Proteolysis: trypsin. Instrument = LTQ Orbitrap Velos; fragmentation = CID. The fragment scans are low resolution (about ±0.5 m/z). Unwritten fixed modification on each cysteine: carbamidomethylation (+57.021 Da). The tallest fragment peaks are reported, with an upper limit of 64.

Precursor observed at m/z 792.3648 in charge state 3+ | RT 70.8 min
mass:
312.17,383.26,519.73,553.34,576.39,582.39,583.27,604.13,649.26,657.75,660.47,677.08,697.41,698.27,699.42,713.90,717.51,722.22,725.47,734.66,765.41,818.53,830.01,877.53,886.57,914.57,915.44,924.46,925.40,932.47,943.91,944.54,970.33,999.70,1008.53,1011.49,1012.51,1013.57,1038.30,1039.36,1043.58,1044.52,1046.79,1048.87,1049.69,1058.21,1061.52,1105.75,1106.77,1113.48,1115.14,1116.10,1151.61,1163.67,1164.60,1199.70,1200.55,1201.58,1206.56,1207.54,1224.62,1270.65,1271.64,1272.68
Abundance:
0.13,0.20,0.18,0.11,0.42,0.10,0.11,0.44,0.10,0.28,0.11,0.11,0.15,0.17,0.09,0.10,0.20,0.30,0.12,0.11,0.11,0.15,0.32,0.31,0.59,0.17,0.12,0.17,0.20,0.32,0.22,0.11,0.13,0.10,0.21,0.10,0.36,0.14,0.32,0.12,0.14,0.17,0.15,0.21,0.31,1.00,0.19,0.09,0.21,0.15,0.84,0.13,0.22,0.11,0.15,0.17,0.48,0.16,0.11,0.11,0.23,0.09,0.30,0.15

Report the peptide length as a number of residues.
20 amino acid residues.

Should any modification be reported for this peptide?
The answer is no.

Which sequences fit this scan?
HQPNCGACILYENTIDEVNK
P(correct): 0.99

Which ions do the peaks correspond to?
383.26 (b7²⁺) | 519.73 (b9²⁺) | 576.39 (b10²⁺) | 604.13 (y5) | 657.75 (b11²⁺) | 717.51 (y6) | 722.22 (b12²⁺) | 765.41 (b7) | 818.53 (y7) | 830.01 (b14²⁺) | 877.53 (b15-H2O²⁺) | 886.57 (b15²⁺) | 914.57 (y8-H2O) | 915.44 (y8-H2O 13C) | 925.40 (b8) | 932.47 (y8) | 943.91 (b16²⁺) | 999.70 (b17-H2O²⁺) | 1008.53 (b17²⁺) | 1038.30 (b9) | 1039.36 (b9 13C) | 1043.58 (y9-H2O) | 1044.52 (y9-NH3) | 1058.21 (b18²⁺) | 1061.52 (y9) | 1115.14 (b19²⁺) | 1151.61 (b10) | 1224.62 (y10)

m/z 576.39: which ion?
Peak at m/z 576.39, assigned b10²⁺: the first 10 residues (HQPNCGACIL), charge 2+.

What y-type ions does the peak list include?
y5, y6, y7, y8, y9 and y10.

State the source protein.
Thioredoxin (trxA, Q600Q8, Mesomycoplasma hyopneumoniae), residues 27 to 46.

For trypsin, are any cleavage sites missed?
The peptide contains none.